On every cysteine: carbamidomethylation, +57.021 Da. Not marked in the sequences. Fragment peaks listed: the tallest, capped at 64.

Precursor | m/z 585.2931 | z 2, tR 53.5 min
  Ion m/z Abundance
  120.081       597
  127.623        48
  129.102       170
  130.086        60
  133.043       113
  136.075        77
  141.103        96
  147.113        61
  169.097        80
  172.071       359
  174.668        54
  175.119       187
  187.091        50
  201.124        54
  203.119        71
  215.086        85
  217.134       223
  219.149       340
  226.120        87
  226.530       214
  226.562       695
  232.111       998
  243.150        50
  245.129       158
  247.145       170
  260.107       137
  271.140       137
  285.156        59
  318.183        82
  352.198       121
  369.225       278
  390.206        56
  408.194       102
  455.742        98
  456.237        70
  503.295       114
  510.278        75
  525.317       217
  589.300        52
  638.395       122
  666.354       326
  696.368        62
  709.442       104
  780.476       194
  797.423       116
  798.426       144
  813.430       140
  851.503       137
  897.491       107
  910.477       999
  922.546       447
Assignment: CVPFYITNR
Match confidence: 99%
PTMs: only the fixed ones
Intensity explained: 46%
Bond coverage: 6 of 8
Measured neutral mass: 1168.572 Da
Order not fixed by the main ion series: C1-V2, T7-N8
Annotation:
120.081: imm. F
133.043: a1
136.075: imm. Y
175.119: y1
217.134: int PF-CO
232.111: a2
243.150: y4-H2O²⁺
245.129: int PF
260.107: b2
390.206: y3
408.194: int PFY
455.742: y7²⁺
503.295: y4
666.354: y5
813.430: y6
910.477: y7
Likely also present: FVAAAAIGVPPR [z=2] - b2 247.145, b3 318.183, y3 369.225, y5 525.317, y6 638.395, y8 780.476, y10 922.546

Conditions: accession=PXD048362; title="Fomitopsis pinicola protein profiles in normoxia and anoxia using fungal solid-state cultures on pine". Sample from Fomitopsis pinicola. Proteolysis was carried out with trypsin. Spectra from Orbitrap Exploris 480.